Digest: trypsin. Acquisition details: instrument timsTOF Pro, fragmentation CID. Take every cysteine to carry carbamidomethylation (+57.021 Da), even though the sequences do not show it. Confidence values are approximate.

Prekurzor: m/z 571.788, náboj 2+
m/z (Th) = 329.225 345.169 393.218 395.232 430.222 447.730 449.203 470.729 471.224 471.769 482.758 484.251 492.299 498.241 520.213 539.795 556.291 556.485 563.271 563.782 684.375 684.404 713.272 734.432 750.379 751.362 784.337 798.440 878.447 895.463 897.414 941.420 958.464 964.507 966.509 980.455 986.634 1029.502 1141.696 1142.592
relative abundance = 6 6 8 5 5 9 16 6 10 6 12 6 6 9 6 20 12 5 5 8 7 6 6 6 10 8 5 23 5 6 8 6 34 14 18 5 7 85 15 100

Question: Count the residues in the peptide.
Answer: Its length is 9 residues.

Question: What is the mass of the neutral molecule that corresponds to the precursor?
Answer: 1141.561 Da, found by subtracting 1.00728 from the m/z and multiplying the difference by 2.

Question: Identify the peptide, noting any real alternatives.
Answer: IACNKYM(ox)VK
Match confidence: 99%

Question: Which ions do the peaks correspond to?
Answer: [(1029.502, "y8"), (958.464, "y7"), (798.440, "y6"), (539.795, "precursor-CH4SO++"), (449.203, "b7++"), (556.291, "y4"), (471.224, "y7-NH3++"), (750.379, "b6"), (393.218, "y3"), (897.414, "b7"), (684.375, "y5"), (345.169, "b3"), (734.432, "y6-CH4SO"), (941.420, "y7-NH3"), (563.271, "precursor-NH3++")]